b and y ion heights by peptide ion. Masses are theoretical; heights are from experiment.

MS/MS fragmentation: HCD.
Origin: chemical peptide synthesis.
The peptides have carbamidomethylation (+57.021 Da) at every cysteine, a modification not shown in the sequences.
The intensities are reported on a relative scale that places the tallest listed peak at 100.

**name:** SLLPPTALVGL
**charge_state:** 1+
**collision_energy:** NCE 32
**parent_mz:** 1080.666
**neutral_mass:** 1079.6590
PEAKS
201.123; 5% (b2)
288.192; 1% (y3)
314.207; 3% (b3)
411.260; 2% (b4)
508.313; 1% (b5)
609.361; 1% (b6)
670.413; 4% (y7)
680.398; 16% (b7)
767.466; 100% (y8)
793.482; 11% (b8)
880.550; 1% (y9)
892.550; 5% (b9)
949.572; 1% (b10)

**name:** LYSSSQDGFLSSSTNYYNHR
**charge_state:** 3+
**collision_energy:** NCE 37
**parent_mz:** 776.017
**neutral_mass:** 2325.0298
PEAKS
175.119; 59% (y1)
277.155; 35% (b2)
312.178; 28% (y2)
426.221; 29% (y3)
589.284; 36% (y4)
752.347; 23% (y5)
866.390; 21% (y6)
967.438; 22% (y7)
1054.470; 35% (y8)
1141.502; 52% (y9)
1228.534; 100% (y10)
1341.618; 51% (y11)
1545.708; 28% (y13)

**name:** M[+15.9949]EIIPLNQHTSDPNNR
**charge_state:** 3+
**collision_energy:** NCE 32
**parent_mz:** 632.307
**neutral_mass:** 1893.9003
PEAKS
175.119; 9% (y1)
277.085; 42% (b2)
390.169; 58% (b3)
500.258; 100% (y4)
591.766; 10% (y10(2+))
696.834; 88% (y12(2+))
702.317; 12% (y6)
753.376; 25% (y13(2+))
803.364; 17% (y7)
940.423; 18% (y8)
1068.482; 5% (y9)
1392.661; 6% (y12)